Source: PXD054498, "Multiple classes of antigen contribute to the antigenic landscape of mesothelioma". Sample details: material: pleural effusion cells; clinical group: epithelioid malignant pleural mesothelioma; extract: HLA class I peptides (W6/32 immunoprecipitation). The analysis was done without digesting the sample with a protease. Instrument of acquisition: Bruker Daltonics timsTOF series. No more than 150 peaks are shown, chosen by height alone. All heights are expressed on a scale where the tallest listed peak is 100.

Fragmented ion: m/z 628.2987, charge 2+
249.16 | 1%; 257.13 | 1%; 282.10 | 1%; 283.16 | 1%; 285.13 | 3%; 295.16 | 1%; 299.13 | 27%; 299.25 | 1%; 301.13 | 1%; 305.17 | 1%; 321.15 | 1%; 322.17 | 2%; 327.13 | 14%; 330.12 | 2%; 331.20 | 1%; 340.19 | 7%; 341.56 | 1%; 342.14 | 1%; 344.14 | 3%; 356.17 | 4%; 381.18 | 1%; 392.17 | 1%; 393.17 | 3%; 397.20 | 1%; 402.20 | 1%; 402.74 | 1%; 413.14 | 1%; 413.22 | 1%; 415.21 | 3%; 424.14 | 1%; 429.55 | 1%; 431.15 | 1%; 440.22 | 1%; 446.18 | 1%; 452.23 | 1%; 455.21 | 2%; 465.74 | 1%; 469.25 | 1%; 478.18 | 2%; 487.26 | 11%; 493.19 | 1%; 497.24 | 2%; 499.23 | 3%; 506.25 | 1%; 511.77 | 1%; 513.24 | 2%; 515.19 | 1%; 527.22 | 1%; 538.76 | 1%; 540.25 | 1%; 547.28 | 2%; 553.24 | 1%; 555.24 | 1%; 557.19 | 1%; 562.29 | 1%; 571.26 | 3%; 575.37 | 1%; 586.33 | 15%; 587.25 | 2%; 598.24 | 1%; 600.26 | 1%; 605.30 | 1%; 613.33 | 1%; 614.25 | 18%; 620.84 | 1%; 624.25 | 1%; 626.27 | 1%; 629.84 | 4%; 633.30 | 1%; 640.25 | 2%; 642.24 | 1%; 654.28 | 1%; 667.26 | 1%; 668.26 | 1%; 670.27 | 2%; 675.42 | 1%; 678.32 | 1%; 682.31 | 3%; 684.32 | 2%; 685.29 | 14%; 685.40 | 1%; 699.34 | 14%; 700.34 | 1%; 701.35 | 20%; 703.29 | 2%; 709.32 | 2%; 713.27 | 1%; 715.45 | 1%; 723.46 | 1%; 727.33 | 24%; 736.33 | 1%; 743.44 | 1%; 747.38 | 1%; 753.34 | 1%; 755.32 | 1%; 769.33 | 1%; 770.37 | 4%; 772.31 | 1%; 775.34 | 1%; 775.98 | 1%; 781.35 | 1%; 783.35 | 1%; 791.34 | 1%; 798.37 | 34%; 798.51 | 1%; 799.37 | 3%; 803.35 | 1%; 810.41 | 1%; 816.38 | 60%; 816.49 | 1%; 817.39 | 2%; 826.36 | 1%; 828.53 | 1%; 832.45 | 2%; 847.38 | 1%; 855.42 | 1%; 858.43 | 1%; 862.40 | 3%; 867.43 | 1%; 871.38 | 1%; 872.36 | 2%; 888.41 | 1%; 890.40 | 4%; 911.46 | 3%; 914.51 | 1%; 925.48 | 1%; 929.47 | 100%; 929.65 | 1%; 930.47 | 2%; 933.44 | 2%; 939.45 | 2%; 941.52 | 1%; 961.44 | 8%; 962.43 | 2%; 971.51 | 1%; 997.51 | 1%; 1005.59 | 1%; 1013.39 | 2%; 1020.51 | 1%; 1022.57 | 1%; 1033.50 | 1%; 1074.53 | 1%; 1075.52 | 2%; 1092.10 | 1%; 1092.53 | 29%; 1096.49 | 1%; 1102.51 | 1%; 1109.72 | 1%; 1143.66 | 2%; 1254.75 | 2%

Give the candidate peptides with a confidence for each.
YYIDDVFHAL
Confidence: 0.99

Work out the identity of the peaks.
257.13 -> internal FH-CO | 285.13 -> internal FH | 299.13 -> a2+ | 327.13 -> b2+ | 330.12 -> internal DDV | 340.19 -> y3+ | 344.14 -> internal IDD | 356.17 -> internal FHA | 392.17 -> internal YID | 440.22 -> b3+ | 469.25 -> y4-H2O+ | 487.26 -> y4+ | 499.23 -> internal DVFH | 555.24 -> b4+ | 586.33 -> y5+ | 670.27 -> b5+ | 701.35 -> y6+ | 769.33 -> b6+ | 798.37 -> y7-H2O+ | 799.37 -> y7-H2O+ 13C | 816.38 -> y7+ | 817.39 -> y7+ 13C | 911.46 -> y8-H2O+ | 929.47 -> y8+ | 930.47 -> y8+ 13C | 1074.53 -> y9-H2O+ | 1092.53 -> y9+

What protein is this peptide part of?
GTP-binding protein Rit1 (RIT1, Q92963), residues 169 to 178.

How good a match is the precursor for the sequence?
The m/z should be 628.3033 in theory, so the error is -7.4 ppm.

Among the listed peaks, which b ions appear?
b2, b3, b4, b5 and b6.